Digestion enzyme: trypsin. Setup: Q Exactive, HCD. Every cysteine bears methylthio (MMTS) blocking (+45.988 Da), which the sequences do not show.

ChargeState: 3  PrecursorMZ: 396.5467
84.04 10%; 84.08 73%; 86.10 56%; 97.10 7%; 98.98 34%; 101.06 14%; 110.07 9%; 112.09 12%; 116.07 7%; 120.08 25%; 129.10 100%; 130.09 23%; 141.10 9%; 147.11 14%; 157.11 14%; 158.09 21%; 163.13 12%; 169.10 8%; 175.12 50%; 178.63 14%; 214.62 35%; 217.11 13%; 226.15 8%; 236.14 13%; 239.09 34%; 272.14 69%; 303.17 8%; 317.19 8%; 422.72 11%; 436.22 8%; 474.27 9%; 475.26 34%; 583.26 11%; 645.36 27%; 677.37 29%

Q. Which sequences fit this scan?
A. RRDDGLSAAAR
Assignment confidence: 99%

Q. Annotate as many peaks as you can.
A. 86.10 = L/I immonium | 112.09 = R-17 immonium | 157.11 = b2^2 | 158.09 = y1-17 | 175.12 = y1 | 214.62 = b3^2 | 272.14 = b4^2 | 317.19 = y3 | 436.22 = b8^2 | 475.26 = y5 | 583.26 = b5-17 | 645.36 = y7

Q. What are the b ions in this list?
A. b2, b3, b4 and b8.